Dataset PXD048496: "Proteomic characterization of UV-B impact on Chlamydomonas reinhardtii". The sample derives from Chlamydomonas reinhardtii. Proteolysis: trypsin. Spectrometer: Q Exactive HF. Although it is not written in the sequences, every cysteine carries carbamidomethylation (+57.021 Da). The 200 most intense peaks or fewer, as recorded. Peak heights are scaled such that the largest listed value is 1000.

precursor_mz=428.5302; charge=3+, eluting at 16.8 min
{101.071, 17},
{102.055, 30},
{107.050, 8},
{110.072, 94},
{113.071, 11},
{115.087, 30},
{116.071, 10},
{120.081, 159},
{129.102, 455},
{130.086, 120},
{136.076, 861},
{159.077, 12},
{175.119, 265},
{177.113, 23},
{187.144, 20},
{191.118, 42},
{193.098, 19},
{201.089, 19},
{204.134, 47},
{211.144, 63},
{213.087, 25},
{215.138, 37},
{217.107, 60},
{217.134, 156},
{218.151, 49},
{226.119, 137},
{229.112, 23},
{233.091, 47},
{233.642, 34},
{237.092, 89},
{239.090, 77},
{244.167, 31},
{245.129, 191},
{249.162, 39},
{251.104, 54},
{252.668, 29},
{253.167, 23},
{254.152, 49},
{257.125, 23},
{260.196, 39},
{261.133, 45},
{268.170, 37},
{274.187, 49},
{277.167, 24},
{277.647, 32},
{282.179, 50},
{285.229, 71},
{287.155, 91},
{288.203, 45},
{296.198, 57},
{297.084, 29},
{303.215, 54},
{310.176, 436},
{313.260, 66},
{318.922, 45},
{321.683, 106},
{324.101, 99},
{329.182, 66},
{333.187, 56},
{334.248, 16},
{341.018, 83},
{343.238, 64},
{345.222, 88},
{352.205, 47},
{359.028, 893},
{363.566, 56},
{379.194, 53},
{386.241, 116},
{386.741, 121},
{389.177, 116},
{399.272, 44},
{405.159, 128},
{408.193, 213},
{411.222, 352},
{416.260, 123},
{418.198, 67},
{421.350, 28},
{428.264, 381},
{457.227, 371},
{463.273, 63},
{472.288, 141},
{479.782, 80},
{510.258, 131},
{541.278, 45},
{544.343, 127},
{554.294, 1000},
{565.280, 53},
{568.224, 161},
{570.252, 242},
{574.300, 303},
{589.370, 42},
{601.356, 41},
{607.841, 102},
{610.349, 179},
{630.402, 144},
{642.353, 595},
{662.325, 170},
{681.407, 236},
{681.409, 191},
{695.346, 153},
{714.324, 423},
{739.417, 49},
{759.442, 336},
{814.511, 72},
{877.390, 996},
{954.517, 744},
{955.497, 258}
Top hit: YDKYCPFYK 0.98
Elemental formula: C62H82N12O16S; Calculated mass: 1282.5692 Da; Bonds covered: 4 of 8; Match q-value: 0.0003; From protein: H(+)-transporting two-sector ATPase (CHLRE_10g461050v5, A8I164); Position in protein: 522-530; Organism: Chlamydomonas reinhardtii; Precursor neutral mass: 1282.569 Da; Residues whose order the peaks leave open: Y1-K3, P6-F7, Y8-K9
Explained peaks: 120.081 imm. F; 129.102 y(1)-H2O; 130.086 y(1)-NH3; 136.076 imm. Y; 251.104 a(2); 277.647 y(4) 2+; 310.176 y(2); 379.194 a(3); 389.177 b(3)-H2O; 405.159 b(6)-H2O 2+; 554.294 y(4); 570.252 b(4); 714.324 y(5); 877.390 y(6)